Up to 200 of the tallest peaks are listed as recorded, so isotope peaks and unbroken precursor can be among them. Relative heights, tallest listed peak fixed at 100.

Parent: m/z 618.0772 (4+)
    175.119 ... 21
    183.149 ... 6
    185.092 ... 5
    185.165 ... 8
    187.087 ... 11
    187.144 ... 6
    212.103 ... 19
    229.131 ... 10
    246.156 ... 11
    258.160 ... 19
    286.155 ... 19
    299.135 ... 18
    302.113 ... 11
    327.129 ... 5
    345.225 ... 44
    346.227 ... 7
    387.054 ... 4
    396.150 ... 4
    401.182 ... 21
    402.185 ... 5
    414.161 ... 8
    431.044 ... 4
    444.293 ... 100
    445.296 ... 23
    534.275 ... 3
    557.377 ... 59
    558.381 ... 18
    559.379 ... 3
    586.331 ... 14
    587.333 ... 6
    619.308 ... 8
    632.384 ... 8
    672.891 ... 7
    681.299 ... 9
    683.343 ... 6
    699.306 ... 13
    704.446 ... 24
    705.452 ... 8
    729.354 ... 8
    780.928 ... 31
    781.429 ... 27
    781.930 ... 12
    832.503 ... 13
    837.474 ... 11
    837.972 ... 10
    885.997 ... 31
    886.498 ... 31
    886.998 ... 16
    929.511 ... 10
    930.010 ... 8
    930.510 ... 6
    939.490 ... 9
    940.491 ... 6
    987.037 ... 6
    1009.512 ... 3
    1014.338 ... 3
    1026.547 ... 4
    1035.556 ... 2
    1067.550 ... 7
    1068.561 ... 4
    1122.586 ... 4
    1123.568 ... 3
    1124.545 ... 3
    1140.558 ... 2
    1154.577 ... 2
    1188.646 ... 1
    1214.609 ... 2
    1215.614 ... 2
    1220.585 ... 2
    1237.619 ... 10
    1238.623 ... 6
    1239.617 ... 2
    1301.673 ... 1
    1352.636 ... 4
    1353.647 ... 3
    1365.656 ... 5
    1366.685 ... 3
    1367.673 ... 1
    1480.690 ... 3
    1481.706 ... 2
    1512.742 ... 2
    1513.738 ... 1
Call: VWDPNSPLTDRQIDQFLVVAR
Conf.: very strong
Chemical formula: C111H173N31O33 | Mass error: -0.6 ppm | Share of listed intensity explained: 79% | Cleavages seen: 14 of 20 | Source protein: Metastasis-associated protein MTA3 (Mta3, Q924K8) | Taxon: Mus musculus | Order not shown by the fragments: V1-W2, P4-N5, T9-D10, R11-D14
Peak identities: 175.12 (y1), 185.09 (internal SP), 212.10 (internal PN), 229.13 (y2-NH3), 246.16 (y2), 258.16 (a2), 286.16 (b2), 299.14 (internal PNS), 302.11 (internal WD), 327.13 (internal DPN), 345.23 (y3), 346.23 (y3+i), 401.18 (b3), 402.19 (b3+i), 414.16 (internal DPNS), 444.29 (y4), 445.30 (y4+i), 557.38 (y5), 558.38 (y5+i), 559.38 (y5+2i), 586.33 (y10-NH3²⁺), 672.89 (y11²⁺), 681.30 (b6-H2O), 699.31 (b6), 704.45 (y6), 705.45 (y6+i), 780.93 (y13²⁺), 781.43 (y13²⁺+i), 781.93 (y13²⁺+2i), 832.50 (y7), 837.47 (y14²⁺), 837.97 (y14²⁺+i), 886.00 (y15²⁺), 886.50 (y15²⁺+i), 887.00 (y15²⁺+2i), 929.51 (y16²⁺), 930.01 (y16²⁺+i), 930.51 (y16²⁺+2i), 1026.55 (y18-NH3²⁺)

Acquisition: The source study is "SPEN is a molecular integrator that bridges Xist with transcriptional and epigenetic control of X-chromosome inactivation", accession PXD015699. The sample was obtained from Mus musculus. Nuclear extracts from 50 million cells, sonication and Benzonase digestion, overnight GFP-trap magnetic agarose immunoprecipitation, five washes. Experimental condition: material: nuclear extract; extract: GFP-trap immunoprecipitate. The digesting enzyme was trypsin. Measured on Q Exactive HF-X (HCD).